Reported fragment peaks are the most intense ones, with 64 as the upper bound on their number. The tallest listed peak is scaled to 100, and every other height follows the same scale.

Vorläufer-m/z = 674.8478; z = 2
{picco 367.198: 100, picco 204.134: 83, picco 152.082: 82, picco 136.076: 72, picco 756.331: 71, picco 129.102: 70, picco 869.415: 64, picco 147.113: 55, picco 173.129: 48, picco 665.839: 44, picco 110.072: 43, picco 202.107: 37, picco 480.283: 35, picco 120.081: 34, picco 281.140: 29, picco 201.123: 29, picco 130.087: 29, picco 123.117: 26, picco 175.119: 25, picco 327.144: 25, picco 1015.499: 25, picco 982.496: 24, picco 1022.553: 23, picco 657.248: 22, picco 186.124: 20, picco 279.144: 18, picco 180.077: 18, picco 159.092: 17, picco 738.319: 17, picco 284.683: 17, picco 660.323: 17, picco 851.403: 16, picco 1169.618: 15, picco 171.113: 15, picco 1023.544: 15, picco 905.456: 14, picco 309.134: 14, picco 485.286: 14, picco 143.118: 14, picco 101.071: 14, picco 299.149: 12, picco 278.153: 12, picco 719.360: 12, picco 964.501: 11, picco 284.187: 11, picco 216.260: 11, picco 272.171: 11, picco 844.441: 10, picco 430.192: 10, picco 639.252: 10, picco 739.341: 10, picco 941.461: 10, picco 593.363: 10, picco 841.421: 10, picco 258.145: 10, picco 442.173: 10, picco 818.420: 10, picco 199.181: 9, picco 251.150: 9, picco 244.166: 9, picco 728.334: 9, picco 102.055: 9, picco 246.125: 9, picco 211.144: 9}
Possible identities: {"[Acetyl]-HFDSQVIIYGK": "good"}
Modified residues: acetylation on the N-terminus | Mass error: -0.9 ppm | Explained intensity: 65% | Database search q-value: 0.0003 | Observed mass: 1347.681 Da | Residues the ladder does not order: S4-V6
Explained peaks: y1 = 147.113, y2 = 204.134, y3 = 367.198, y4 = 480.283, y5 = 593.363, y9 = 1022.553, y10 = 1169.618, b1 = 180.077, b2 = 327.144, b3 = 442.173, b6 = 756.331, b7 = 869.415, b8 = 982.496, y1-H2O = 129.102, y1-NH3 = 130.087, y2-H2O = 186.124, b2-H2O = 309.134, b5-H2O = 639.252, b6-H2O = 738.319, b7-H2O = 851.403, a1 = 152.082, a2 = 299.149, a6 = 728.334, a7 = 841.421, parent-H2O++ = 665.839, int. DSQV = 430.192, imm Q = 101.071, imm H = 110.072, imm F = 120.081, imm Y = 136.076

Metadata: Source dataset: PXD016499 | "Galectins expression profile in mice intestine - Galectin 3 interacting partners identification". Material from Mus musculus was analysed. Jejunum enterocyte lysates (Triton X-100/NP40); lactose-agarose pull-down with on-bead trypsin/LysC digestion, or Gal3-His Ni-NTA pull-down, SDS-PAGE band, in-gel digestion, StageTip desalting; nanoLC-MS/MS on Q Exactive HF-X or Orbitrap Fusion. Recorded for this sample: strain: C57BL/6; material: jejunum enterocytes. Proteolysis: trypsin. Ion dissociation was performed by HCD.